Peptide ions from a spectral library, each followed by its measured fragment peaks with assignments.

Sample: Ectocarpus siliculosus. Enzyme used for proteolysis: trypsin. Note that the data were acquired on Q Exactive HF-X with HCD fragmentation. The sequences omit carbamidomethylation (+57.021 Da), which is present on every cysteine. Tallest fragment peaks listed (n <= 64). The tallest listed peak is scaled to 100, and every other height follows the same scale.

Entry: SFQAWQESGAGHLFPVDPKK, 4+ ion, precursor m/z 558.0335
159.09	47	Imm-W
170.06	11	?
175.12	7	?
187.09	12	?
199.18	6	?
202.11	31	?
207.11	60	a2
226.15	30	?
235.11	15	b2
251.15	7	?
275.21	6	y2
284.19	8	?
284.68	14	?
305.13	8	?
312.16	6	int PVD
321.16	12	?
322.15	22	?
350.15	14	?
363.17	16	b3
372.26	68	y3
374.25	9	?
383.25	6	?
398.67	6	?
418.21	7	?
434.20	15	b4
464.79	6	?
471.69	19	?
475.23	12	?
485.29	12	?
506.23	7	?
506.31	11	?
510.22	100	?
541.20	6	?
549.31	18	?
549.82	12	?
561.29	7	?
573.79	8	?
574.29	9	?
576.28	14	?
633.35	9	y12++
652.41	15	?
670.33	9	?
676.87	16	y13++
677.38	8	?
683.41	24	y6
699.28	36	?
732.39	7	y14-H2O++
734.42	7	?
741.39	8	y14++
765.50	22	?
796.91	10	y15-NH3++
799.37	7	?
805.45	20	?
830.48	16	y7
838.43	6	?
865.34	7	?
890.44	6	?
922.38	15	?
928.57	8	?
942.38	12	?
970.38	21	?
981.47	10	?
988.39	9	?
1019.43	90	?
Certainty: 0.99

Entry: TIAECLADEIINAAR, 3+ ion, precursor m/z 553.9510
120.08	21	?
123.12	31	?
129.10	11	?
133.04	7	Imm-C(cam)
134.99	6	?
136.08	20	?
143.09	13	?
143.12	6	?
145.05	6	?
158.09	5	y1-NH3
175.12	15	y1
178.05	6	?
184.13	6	?
185.13	5	int IA
187.07	7	int AD
187.14	60	a2
201.09	8	int AE
202.11	52	?
215.14	17	b2
216.12	11	y4++
217.08	5	int DE-CO
228.14	5	int IN
245.08	17	int DE
245.15	7	?
246.13	6	int CL-CO
246.15	10	y2
274.12	6	int CL
284.19	13	?
284.68	20	?
286.18	5	b3
302.29	17	?
316.11	6	int ADE
317.19	19	y3
326.23	13	?
345.16	5	int CLA
361.12	18	int AEC
383.19	7	?
384.73	9	?
391.74	10	?
414.21	10	y4-NH3
415.22	6	b4
426.27	8	?
431.24	69	y4
446.80	17	?
454.30	5	?
460.18	7	int CLAD
474.20	5	int IAEC
485.29	17	?
544.32	100	y5
557.24	8	b5-H2O
567.36	5	?
575.25	14	b5
589.22	5	?
657.40	29	y6
670.32	7	b6-H2O
688.33	9	b6
699.41	5	?
768.45	7	?
786.44	15	y7
874.40	9	b8
883.47	6	y8-H2O
901.48	35	y8
972.50	10	y9
1004.45	5	?
Certainty: 0.99